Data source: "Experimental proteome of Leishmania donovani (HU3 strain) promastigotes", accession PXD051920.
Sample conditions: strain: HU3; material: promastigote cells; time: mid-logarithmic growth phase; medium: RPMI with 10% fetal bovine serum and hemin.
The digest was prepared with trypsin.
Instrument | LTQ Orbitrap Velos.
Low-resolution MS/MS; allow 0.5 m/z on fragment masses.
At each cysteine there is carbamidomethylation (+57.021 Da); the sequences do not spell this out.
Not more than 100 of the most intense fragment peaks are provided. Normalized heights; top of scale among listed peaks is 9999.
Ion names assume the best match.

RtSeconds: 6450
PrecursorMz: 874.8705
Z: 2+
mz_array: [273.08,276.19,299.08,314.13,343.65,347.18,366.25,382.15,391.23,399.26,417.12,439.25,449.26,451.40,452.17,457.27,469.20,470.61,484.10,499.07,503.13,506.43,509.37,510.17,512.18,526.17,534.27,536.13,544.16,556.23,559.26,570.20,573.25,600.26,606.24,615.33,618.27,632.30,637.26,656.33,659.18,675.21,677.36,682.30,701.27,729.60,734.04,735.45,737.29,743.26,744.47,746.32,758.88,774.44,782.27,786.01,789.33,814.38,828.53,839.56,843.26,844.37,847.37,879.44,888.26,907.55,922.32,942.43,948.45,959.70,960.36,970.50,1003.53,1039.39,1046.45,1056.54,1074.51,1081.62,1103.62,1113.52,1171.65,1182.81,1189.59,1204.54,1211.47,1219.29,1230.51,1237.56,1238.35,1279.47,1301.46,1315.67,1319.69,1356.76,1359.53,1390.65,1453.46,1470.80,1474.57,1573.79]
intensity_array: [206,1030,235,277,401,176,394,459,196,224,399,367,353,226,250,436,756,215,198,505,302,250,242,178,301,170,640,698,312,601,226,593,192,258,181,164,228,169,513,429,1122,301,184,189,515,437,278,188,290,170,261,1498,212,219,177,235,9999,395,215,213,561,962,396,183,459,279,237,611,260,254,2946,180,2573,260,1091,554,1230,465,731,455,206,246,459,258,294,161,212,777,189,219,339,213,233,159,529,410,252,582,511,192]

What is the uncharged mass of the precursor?
First m/z − 1.00728, then × 2: 1747.726 Da.

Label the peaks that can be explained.
276.19 = y2+, 391.23 = y3+, 512.18 = b4+, 675.21 = b5+, 746.32 = b6+, 789.33 = y7+, 843.26 = b7-H2O+, 942.43 = b8-H2O+, 960.36 = b8+, 1003.53 = y9+, 1039.39 = b9-H2O+, 1056.54 = y10-H2O+, 1074.51 = y10+, 1211.47 = b11-H2O+, 1237.56 = y11+

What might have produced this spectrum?
GYCMYADVPTAEDTR [99%]

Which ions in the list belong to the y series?
y2, y3, y7, y9, y10 and y11.

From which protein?
Splicing factor ptsr1-like protein (LdCL_070014900, A0A3S7WPZ1), residues 220 to 234; the same sequence is also encoded elsewhere (other genes: 4).

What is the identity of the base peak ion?
Peak at m/z 789.33, assigned y7+: the last 7 residues (PTAEDTR), charge 1+.

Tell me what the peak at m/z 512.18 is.
It is b4+ at m/z 512.18: the first 4 residues (GYCM), charge 1+.